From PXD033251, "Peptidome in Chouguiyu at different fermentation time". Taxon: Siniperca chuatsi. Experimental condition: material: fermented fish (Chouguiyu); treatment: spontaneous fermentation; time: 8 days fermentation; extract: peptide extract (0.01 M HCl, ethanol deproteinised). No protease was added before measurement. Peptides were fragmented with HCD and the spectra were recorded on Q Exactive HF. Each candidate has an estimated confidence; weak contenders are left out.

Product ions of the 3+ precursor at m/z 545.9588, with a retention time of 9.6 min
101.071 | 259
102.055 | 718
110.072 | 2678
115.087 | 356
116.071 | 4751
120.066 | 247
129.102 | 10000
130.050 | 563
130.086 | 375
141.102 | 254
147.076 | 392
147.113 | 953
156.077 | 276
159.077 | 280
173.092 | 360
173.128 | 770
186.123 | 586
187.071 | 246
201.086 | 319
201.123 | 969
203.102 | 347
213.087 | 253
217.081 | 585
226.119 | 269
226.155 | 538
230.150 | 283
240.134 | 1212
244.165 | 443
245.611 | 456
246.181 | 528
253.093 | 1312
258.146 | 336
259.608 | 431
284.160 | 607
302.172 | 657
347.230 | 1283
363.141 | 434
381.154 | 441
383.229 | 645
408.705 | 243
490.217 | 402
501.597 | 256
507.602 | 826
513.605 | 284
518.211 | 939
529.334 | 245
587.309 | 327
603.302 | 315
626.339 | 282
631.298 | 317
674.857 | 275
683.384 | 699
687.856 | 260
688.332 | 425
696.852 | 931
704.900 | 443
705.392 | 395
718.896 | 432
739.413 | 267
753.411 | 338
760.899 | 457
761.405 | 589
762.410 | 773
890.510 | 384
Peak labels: y1+ = 116.071, imm. H = 110.072, b2+ = 253.093, b4+ = 518.211, b12++ = 696.852, imm. E = 102.055, y12-H2O++ = 683.384, b13++ iso1 = 761.405, y2-H2O+ = 226.155, b13++ = 760.899, y2+ = 244.165, b3+ = 381.154, b3-H2O+ = 363.141, b4++ = 259.608, b12-NH3++ = 688.332, a4+ = 490.217, b5+ = 631.298, a5+ = 603.302, b12-H2O++ = 687.856, imm. Q = 101.071, b7++ = 408.705
Sequence: HDQHLGKTKAFEKP
Match probability: 99%
Modifications: none
Chemical formula: C73H114N22O21
Order not shown by the fragments: H1-D2, G6-K7, T8-E12